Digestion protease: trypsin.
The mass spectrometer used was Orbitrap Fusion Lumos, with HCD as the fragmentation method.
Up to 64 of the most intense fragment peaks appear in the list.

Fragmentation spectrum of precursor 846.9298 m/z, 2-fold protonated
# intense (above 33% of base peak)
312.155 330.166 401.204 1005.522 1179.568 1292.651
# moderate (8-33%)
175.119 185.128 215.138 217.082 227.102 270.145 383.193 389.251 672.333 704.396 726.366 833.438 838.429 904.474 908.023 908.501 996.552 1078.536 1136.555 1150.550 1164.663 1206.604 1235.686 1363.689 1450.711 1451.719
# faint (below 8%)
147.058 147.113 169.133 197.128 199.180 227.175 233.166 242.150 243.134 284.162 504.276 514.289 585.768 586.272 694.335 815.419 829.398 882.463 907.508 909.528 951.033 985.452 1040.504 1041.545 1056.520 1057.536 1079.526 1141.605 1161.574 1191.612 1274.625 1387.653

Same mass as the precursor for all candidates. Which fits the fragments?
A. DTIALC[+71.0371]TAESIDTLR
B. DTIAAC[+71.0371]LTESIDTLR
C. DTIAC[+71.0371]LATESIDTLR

A fits best.

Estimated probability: 0.90
Ions assigned: y1 (175.119); internal-IA (185.128); internal-TI-18 (197.128); internal-TI (215.138); b2 (217.082); b3-18 (312.155); b3 (330.166); b4-18 (383.193); y3 (389.251); b4 (401.204); y4 (504.276); b5 (514.289); y6 (704.396); y7-18 (815.419); y7 (833.438); y8 (904.474); y9 (1005.522); y10 (1179.568); y11 (1292.651); y12 (1363.689); b13-18 (1387.653)